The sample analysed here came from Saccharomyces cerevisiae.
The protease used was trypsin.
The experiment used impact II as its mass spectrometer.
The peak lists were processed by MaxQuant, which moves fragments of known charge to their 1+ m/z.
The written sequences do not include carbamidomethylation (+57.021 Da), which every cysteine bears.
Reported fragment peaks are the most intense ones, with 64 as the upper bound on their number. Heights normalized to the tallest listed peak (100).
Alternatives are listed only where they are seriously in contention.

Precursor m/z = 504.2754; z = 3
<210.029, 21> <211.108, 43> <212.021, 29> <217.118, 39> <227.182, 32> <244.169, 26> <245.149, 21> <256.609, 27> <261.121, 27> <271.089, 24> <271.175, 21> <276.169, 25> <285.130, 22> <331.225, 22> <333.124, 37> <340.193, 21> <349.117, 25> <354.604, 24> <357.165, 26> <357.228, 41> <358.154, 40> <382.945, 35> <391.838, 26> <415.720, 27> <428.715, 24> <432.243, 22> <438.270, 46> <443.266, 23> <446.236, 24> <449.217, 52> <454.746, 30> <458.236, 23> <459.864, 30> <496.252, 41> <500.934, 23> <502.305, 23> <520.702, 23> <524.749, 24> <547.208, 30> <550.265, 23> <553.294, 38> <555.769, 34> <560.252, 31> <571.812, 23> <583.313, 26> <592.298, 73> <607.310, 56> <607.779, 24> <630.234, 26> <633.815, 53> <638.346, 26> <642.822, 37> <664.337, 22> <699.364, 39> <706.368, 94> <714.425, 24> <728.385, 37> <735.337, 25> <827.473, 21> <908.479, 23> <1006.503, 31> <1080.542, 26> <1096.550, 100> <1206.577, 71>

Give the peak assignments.
y3: 438.270
y7^2+: 454.746
y4: 553.294
y10^2+: 592.298
y11-H2O^2+: 633.815
y11^2+: 642.822
y12^2+: 699.364
y7: 908.479
y9: 1096.550

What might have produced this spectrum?
ILTSTSNIQDKYK (secure, 99%)

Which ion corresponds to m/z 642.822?
Peak at m/z 642.822, assigned y11^2+: the last 11 residues (TSTSNIQDKYK), charge 2+.

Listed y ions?
y3, y4, y7, y9, y10, y11 and y12.

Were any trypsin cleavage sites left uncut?
Cleavage did not occur after K11; the total is 1.

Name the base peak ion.
The ion observed at m/z 1096.550 is y9. It represents the last 9 residues (TSNIQDKYK), charge 1+.